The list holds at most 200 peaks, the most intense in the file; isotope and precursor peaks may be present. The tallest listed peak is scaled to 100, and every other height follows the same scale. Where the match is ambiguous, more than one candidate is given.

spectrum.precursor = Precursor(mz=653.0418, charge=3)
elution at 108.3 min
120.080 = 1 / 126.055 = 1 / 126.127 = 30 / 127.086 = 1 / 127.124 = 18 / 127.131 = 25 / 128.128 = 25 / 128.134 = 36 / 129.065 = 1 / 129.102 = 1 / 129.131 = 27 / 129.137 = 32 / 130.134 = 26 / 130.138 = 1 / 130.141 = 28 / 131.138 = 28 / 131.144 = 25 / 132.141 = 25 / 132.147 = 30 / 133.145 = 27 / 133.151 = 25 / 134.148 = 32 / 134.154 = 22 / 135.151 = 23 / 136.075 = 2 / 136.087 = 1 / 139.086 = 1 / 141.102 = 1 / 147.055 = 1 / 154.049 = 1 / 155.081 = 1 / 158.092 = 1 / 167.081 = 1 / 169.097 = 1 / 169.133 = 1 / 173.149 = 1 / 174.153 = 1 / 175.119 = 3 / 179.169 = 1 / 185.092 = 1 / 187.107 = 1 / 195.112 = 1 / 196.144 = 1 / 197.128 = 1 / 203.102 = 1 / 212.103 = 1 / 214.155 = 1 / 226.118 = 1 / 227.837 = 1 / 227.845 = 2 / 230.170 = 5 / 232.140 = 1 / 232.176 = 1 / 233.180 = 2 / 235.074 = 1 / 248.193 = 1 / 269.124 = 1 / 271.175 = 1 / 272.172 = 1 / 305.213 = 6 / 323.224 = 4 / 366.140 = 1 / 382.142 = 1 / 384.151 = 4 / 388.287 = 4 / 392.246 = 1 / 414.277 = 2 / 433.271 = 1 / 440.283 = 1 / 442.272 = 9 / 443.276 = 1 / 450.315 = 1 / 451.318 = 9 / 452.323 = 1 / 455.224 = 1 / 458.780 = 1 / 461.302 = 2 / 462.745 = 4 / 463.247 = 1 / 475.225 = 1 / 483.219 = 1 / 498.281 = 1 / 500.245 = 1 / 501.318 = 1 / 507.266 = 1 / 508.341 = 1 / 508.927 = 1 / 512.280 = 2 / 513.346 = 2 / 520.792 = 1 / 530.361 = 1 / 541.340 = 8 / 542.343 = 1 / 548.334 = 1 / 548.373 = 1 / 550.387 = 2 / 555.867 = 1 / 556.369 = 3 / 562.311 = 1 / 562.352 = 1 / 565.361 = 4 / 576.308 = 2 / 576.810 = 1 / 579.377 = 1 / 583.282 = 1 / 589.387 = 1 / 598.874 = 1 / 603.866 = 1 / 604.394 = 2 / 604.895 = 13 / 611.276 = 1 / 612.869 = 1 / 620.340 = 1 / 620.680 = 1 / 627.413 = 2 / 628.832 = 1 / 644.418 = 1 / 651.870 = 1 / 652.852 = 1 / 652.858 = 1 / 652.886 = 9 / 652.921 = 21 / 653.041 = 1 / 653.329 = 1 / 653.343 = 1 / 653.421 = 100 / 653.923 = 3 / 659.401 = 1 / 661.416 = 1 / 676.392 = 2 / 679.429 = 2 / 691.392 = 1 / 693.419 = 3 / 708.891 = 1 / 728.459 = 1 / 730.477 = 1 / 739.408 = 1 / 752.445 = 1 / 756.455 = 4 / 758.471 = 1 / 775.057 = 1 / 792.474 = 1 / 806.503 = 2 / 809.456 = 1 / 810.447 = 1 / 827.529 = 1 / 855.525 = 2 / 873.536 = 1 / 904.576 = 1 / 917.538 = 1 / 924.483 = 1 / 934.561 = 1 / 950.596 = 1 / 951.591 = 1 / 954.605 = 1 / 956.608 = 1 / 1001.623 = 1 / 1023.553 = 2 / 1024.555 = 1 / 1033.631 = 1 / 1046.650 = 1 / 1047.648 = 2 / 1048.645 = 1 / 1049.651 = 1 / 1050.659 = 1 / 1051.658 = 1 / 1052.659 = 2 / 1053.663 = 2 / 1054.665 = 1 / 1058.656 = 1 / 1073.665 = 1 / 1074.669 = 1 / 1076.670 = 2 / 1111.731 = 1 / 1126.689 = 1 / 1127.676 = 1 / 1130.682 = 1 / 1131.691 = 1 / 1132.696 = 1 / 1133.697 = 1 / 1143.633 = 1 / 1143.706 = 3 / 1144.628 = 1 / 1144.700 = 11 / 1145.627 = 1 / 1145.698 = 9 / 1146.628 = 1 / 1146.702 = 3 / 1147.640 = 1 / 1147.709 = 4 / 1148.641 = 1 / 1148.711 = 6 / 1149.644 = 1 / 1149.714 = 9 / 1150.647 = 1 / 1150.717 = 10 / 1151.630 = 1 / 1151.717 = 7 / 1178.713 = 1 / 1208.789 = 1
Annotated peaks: 451.318 y1+ +K(tmtpro), 565.361 y2+ +N, 693.419 y3+ +Q, 806.503 y4+ +I, 934.561 y5+ +Q, 1033.631 y6+ +V, 708.891 y11++, 442.272 b1+ +(tmtpro)-H, 541.340 b2+ +V, 271.175 b2++, 809.456 b6+, 924.483 b7+ +N(deam), 462.745 b7++, 1023.553 b8+ +V, 512.280 b8++, 576.308 b9++ +Q, 548.334 y2-NH3+, 676.392 y3-NH3+, 917.538 y5-NH3+, 414.277 a1+, 513.346 a2+, 653.041 precursor+++, 212.103 PGG internal, 269.124 PGGG internal, 384.151 PGGGN(deam) internal, 483.219 PGGGN(deam)V internal, 305.213 cleaved tag, 126.127 reporter ion, 127.124 reporter ion, 127.131 reporter ion, 128.128 reporter ion, 128.134 reporter ion, 129.131 reporter ion, 129.137 reporter ion, 130.134 reporter ion, 130.138 reporter ion, 130.141 reporter ion, 131.138 reporter ion, 131.144 reporter ion, 132.141 reporter ion, 132.147 reporter ion, 133.145 reporter ion, 133.151 reporter ion, 134.148 reporter ion, 134.154 reporter ion, 135.151 reporter ion, 443.276 b1+ iso1, 452.323 y1+ iso1, 463.247 b7++ iso1, 542.343 b2+ iso1, 576.810 b9++ iso1, 1024.555 b8+ iso1
Leading candidate: (tmtpro)-HVPGGGN(deam)VQIQNK(tmtpro) - 85%
Modified residues: a TMTpro tag on the N-terminus, deamidation on N7 and a TMTpro tag on K13
Molecular formula: C73[13C]14H143N21[15N]4O25
Calculated monoisotopic mass: 1956.1038 Da
Error: -0.1 ppm
Intensity explained: 62%
Organism: Homo sapiens
Measured neutral mass: 1956.104 Da
Order taken from the database: P3-G6

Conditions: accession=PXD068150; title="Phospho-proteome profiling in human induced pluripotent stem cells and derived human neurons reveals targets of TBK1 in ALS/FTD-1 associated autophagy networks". Species sampled: Homo sapiens. The sample: method: TMTpro 18-plex, Orbitrap HCD MS2. Digestion enzyme: trypsin. Acquired with HCD fragmentation.